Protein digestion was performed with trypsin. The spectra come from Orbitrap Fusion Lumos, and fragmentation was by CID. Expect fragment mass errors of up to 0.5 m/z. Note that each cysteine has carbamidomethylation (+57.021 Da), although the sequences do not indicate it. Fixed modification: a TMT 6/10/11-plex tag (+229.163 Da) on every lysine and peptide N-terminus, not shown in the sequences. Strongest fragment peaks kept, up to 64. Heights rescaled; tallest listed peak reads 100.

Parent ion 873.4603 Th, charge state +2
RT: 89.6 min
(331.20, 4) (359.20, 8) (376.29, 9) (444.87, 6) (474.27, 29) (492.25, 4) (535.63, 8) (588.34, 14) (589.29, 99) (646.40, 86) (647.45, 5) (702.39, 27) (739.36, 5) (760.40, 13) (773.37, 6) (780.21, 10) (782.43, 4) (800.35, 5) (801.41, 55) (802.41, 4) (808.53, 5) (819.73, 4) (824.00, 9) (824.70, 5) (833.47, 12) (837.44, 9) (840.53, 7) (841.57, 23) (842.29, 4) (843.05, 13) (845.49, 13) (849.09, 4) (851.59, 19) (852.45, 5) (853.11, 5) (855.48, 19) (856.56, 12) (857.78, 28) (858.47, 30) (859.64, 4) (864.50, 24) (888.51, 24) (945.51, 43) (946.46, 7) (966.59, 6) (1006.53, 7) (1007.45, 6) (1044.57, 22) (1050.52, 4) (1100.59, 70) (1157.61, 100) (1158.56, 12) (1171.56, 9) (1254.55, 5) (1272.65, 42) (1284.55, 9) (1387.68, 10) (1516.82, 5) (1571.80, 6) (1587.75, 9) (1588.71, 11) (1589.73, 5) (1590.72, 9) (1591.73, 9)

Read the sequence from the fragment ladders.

Precursor (2+) at m/z 873.4603: neutral mass 1744.906 Da.

y ladder (C-terminus first), start = water + proton (19.018):
y ion 646.40: +627.38 = a gap of unknown composition
y ion 858.47: +212.07 = maybe D + P, or L/I + V; order not shown
y ion 945.51: +87.04 = S
y ion 1044.57: +99.06 = V
y ion 1157.61: +113.04 = L/I
y ion 1272.65: +115.04 = D
y ion 1387.68: +115.03 = D
From the last y ion up to MH+: 358.23 = E with the terminal +229.16

Here is the b series, read from the N-terminus and starting from a proton (1.007):
b1 359.20: +358.19 = E with the terminal +229.16
b2 474.27: +115.07 = D
b3 589.29: +115.02 = D
b4 702.39: +113.10 = L/I
b5 801.41: +99.02 = V
b6 888.51: +87.10 = S
b8 1100.59: +212.08 = maybe D + P, or L/I + V; order not shown
b9 1171.56: +70.97 = A
b10 1284.55: +112.99 = L/I
b ion 1571.80: +287.25 = maybe M + R, or T + W; order not shown
The last b ion falls 156.10 short of MH+ minus water, which corresponds to R

These singly charged ions give only part of the sequence: EDDLVS{212.08}AL{287.25}R. Each L may be isoleucine.

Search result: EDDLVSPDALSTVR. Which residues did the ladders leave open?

The gap of 212.08 is PD, calculated 212.080.
The gap of 287.25 is STV, calculated 287.148.
Total: 1744.905 Da calculated, 1744.906 Da from the precursor.

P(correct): 0.99
Peak labels: a1 331.20, b1 359.20, b2 474.27, b3 589.29, y6 646.40, y6 M+1 647.45, b4 702.39, a5 773.37, b5 801.41, b5 M+1 802.41, y8-H2O 840.53, y8 858.47, y8 M+1 859.64, precursor-H2O²⁺ 864.50, b6 888.51, y9 945.51, y9 M+1 946.46, y10 1044.57, b8 1100.59, y11 1157.61, y11 M+1 1158.56, b9 1171.56, y12 1272.65, b10 1284.55, y13 1387.68, b13 1571.80